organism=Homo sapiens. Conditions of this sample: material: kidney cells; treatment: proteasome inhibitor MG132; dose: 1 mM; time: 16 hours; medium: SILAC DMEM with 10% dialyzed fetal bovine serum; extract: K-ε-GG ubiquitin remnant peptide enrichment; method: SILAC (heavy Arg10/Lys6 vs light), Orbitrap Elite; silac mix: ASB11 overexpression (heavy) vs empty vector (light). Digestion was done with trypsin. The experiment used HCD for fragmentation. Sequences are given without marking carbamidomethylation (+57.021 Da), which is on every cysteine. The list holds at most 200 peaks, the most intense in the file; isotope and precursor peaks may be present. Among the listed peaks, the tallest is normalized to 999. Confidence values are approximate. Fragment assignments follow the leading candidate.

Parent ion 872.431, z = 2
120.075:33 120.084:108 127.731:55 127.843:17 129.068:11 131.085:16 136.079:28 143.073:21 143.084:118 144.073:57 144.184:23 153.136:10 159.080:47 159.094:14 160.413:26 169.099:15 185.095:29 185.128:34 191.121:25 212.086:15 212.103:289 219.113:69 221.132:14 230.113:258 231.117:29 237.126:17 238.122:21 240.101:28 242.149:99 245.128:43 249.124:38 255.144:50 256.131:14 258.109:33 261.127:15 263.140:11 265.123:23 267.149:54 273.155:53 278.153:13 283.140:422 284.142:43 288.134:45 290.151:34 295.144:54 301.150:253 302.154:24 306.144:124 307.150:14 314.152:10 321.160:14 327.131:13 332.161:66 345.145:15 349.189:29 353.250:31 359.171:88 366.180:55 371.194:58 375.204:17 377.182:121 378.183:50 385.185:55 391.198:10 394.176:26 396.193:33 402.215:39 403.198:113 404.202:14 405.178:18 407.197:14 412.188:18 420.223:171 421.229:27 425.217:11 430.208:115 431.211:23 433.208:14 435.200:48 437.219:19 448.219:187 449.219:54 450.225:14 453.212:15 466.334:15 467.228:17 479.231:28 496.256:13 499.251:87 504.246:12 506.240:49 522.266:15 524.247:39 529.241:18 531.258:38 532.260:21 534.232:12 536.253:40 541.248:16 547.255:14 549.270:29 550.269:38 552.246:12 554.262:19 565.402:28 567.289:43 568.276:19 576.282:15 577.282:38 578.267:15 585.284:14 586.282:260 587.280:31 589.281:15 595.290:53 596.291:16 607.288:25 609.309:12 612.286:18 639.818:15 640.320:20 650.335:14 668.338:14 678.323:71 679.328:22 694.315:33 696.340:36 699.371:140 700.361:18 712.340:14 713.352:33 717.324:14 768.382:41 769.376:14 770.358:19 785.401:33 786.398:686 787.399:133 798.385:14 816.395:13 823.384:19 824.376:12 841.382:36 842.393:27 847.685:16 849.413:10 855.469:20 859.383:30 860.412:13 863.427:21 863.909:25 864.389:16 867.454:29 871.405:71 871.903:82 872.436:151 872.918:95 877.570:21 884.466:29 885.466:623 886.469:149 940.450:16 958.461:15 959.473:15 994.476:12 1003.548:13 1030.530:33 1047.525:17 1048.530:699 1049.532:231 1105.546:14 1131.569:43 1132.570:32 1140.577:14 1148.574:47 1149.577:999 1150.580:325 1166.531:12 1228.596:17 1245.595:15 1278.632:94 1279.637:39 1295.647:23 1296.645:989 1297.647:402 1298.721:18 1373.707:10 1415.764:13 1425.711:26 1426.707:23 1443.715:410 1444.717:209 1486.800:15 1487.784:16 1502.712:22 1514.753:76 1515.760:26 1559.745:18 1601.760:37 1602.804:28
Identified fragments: y1 +R(+10) 185.13; y2 +G 242.15; y3 +E 371.19; y4 +Q 499.25; y5 +S 586.28; y6 +L 699.37; y7 +S 786.40; y8 +V 885.47; y9 +Y 1048.53; y10 +T 1149.58; y11 +F 1296.65; y12 +F 1443.72; y13 +A 1514.75; b3 +AAS 230.11; b4 +A 301.15; b5 +F 448.22; b6 +F 595.29; b7 +T 696.34; b9 +YV 958.46; b14 1502.71; b15 +G 1559.75; y5-H2O 568.28; y7-H2O 768.38; y8-H2O 867.45; y10-H2O 1131.57; y11-H2O 1278.63; y11-H2O²⁺ 639.82; y12-H2O 1425.71; y12-H2O²⁺ 713.35; b3-H2O 212.10; b4-H2O 283.14; b5-H2O 430.21; b6-H2O 577.28; b7-H2O 678.32; b8-H2O 841.38; b9-H2O 940.45; b11-H2O 1140.58; a4 273.16; a5 420.22; a6 567.29; a7 668.34; precursor-H2O²⁺ 863.43; precursor²⁺ 872.44; internal-AS-CO 131.09; internal-AS 159.08; internal-AF-CO 191.12; internal-AF 219.11; internal-FT-CO 221.13; internal-FT-H2O 231.12; internal-TY-CO 237.13; internal-QE-H2O 240.10; internal-FT 249.12; internal-QE 258.11; internal-YV 263.14; internal-TY 265.12; internal-FF-CO 267.15; internal-SAF-H2O 288.13; internal-FF 295.14; internal-SAF 306.14; internal-SQE-H2O 327.13; internal-SQE 345.15; internal-AFF 366.18; internal-ASAF 377.18; internal-FFT-H2O 378.18; internal-FTY-H2O 394.18; internal-FFT 396.19; internal-FTY 412.19; internal-SAFF 453.21; internal-AFFT 467.23; b4-H2O iso1 284.14; b4 iso1 302.15; internal-SAF iso1 307.15; a5 iso1 421.23; b5-H2O iso1 431.21; b5 iso1 449.22; b5 iso2 450.23; y5 iso1 587.28; b6 iso1 596.29; y11-H2O²⁺ iso1 640.32; b7-H2O iso1 679.33; y7-H2O iso1 769.38; y7 iso1 787.40; b8-H2O iso1 842.39; y8 iso1 886.47; b9 iso1 959.47; y9 iso1 1049.53; y10-H2O iso1 1132.57; y10 iso1 1150.58; y11-H2O iso1 1279.64; y11 iso1 1297.65; y12-H2O iso1 1426.71; y12 iso1 1444.72; y13 iso1 1515.76
Rank 1: AASAFFTYVSLSQEGR(+10) (99%)
Modified residues: a heavy SILAC label on R16
Chemical formula: C72[13C]6H116N16[15N]4O25
Share of listed intensity explained: 78%
Order taken from the database: A1-S3